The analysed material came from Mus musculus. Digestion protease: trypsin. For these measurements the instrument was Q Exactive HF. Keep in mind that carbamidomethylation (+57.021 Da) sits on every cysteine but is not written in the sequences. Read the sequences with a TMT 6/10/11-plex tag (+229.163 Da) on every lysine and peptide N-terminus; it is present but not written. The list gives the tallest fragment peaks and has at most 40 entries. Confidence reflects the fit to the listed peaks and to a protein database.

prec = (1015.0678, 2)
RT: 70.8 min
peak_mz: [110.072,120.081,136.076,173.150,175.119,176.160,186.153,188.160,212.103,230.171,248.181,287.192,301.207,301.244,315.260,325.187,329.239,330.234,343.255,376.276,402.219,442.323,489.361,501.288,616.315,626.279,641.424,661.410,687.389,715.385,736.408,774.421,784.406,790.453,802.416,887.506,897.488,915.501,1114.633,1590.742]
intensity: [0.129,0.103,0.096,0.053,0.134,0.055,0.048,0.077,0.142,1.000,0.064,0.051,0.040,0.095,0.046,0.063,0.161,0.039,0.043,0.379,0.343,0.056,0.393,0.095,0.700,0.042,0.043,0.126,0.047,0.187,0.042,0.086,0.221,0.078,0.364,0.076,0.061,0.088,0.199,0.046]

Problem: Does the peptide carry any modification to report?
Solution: Modifications to report: none.

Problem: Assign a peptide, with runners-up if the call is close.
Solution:
- GDVDVSIPNIEGDLK	0.99

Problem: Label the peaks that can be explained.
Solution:
PN internal: 212.10
whole tag: 230.17
b1: 287.19
IPN internal: 325.19
y1: 376.28
b2: 402.22
y2: 489.36
b3: 501.29
b4: 616.32
PNIEGD internal: 626.28
y4: 661.41
a5: 687.39
b5: 715.39
a6: 774.42
b6-H2O: 784.41
y5: 790.45
b6: 802.42
a7: 887.51
b7-H2O: 897.49
b7: 915.50
y8: 1114.63

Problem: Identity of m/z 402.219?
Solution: It is b2 at m/z 402.219: the first 2 residues (GD), charge 1+.

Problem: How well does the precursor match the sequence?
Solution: Calculated m/z: 1015.0645; error: +3.2 ppm.

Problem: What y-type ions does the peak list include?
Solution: y1, y2, y4, y5 and y8.